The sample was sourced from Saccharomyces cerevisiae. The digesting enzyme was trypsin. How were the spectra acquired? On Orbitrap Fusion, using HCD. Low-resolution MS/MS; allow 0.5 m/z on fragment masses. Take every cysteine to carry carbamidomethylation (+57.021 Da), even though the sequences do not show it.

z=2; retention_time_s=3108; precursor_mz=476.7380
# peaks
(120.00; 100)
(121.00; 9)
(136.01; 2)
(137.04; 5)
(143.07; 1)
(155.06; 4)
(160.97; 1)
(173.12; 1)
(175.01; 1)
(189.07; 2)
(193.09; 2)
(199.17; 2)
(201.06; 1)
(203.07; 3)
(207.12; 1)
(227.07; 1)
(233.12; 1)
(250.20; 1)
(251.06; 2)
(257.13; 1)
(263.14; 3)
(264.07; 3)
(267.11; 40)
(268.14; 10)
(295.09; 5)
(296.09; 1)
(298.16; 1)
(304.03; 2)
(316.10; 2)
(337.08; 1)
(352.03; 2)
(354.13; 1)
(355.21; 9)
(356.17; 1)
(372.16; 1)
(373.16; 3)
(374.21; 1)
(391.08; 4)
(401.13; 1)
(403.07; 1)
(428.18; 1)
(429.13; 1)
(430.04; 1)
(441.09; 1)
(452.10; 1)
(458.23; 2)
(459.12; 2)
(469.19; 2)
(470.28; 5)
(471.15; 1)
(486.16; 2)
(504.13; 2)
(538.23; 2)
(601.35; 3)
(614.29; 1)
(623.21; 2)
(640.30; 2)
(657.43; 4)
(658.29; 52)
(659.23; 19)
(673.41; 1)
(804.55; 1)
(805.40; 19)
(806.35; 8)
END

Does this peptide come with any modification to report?
Yes. Reportable: a heavy SILAC label on K8.

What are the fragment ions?
- y1 +K(+8), 155.06
- y2 +L, 268.14
- y3 +S, 355.21
- y4 +D, 470.28
- y5 +M, 601.35
- y6 +G, 658.29
- y7 +F, 805.40
- b2 +FF, 295.09
- y1-H2O, 137.04
- a2, 267.11
- y3 iso1, 356.17
- y4 iso1, 471.15
- y6 iso1, 659.23
- y7 iso1, 806.35

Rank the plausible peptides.
FFGMDSLK(+8) [99%]